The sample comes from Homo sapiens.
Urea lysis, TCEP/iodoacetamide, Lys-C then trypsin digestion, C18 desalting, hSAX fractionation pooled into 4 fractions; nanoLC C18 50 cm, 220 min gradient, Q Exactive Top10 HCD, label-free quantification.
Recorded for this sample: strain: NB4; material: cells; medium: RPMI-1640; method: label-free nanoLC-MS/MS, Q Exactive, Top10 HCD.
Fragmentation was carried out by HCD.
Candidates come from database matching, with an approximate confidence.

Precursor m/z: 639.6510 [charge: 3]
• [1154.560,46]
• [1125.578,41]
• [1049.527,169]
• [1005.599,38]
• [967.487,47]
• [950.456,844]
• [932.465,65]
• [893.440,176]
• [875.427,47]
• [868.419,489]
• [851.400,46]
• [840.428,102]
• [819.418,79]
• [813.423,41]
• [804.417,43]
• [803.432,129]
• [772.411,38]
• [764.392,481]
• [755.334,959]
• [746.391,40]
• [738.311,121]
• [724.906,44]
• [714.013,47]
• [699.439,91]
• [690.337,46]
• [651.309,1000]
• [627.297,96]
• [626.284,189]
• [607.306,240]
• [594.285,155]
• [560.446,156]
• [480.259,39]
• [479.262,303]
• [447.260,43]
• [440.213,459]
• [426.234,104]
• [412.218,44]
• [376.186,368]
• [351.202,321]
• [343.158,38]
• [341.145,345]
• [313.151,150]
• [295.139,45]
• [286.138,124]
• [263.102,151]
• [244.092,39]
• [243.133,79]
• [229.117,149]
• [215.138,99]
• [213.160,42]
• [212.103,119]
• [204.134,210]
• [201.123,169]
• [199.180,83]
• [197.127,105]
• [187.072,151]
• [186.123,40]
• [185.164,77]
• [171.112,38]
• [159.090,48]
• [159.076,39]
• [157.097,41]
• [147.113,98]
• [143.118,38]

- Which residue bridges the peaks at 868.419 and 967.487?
  Here the gap is 99.068, a match for valine (V) with its residue mass of 99.068.

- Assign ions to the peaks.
  147.113 is y1 +K, 204.134 is y2 +G, 351.202 is y3 +F, 479.262 is y5 +GA, 594.285 is y6 +D, 651.309 is y7 +G, 764.392 is y8 +L, 893.440 is y9 +E, 950.456 is y10 +G, 1049.527 is y11 +V, 212.103 is b2 +PN, 341.145 is b3 +E, 440.213 is b4 +V, 755.334 is b6 +WE, 868.419 is b7 +I, 967.487 is b8 +V, 186.123 is y2-H2O, 875.427 is y9-H2O, 738.311 is b6-NH3, 851.400 is b7-NH3, 313.151 is a3, 412.218 is a4, 840.428 is a7, 143.118 is int(LG-CO), 157.097 is int(VG), 159.076 is int(GE-CO), 171.112 is int(LG), 185.164 is int(IV-CO), 187.072 is int(GE), 201.123 is int(EV-CO), 213.160 is int(IV), 215.138 is int(EI-CO), 229.117 is int(EV), 243.133 is int(EI), 244.092 is int(NE), 286.138 is int(VGE), 343.158 is int(NEV), 159.090 is W immonium

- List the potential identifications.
  PNEVWEIVGELGDGAFGK
Certainty: 99%

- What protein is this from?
  Serine/threonine-protein kinase 10 (STK10, O94804), residues 32 to 49.

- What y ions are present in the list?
  y1, y2, y3, y5, y6, y7, y8, y9, y10 and y11.

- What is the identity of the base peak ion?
  The peak at m/z 651.309 is assigned to y7, which represents the last 7 residues (GDGAFGK), charge 1+.